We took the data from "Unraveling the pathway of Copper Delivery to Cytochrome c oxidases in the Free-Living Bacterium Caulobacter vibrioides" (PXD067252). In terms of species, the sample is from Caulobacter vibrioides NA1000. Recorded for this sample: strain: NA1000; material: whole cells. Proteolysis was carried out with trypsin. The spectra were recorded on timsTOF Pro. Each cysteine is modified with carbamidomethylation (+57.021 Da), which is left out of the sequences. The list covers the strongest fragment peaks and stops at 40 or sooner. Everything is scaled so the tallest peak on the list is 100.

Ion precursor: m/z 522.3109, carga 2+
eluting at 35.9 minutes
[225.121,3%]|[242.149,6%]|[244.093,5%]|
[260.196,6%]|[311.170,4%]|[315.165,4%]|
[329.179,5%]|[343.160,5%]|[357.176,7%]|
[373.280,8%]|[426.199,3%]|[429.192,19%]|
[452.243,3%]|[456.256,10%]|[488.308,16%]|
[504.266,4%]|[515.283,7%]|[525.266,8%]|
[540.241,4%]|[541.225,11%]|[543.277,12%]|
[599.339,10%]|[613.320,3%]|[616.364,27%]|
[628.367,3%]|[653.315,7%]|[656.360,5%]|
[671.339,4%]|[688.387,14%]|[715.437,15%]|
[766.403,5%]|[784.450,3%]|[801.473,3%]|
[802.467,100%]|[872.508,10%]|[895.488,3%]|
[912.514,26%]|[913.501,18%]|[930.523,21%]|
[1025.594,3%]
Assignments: {"260.196": "y2", "373.280": "y3", "488.308": "y4", "616.364": "y5", "715.437": "y6", "802.467": "y7", "930.523": "y8", "242.149": "b2", "329.179": "b3", "671.339": "b6", "599.339": "y5-NH3", "784.450": "y7-H2O", "912.514": "y8-H2O", "913.501": "y8-NH3", "225.121": "b2-NH3", "311.170": "b3-H2O", "653.315": "b6-H2O", "766.403": "b7-H2O", "244.093": "internal QD", "315.165": "internal QSV", "343.160": "internal VQD", "357.176": "internal QDL"}
Putative peptide: IQSVQDLLK - very strong
Modified residues: none
Chemical formula: C46H82N12O15
Calculated mass: 1042.6023 Da
Intensity explained: 71%
Backbone bonds with an ion: 7 of 8
Species: Caulobacter vibrioides
Another precursor seems to contribute: AVAIAIEDIK, charge 2, m/z 521.81; its peaks: y4 504.266, y6 688.387, y7 801.473, y8 872.508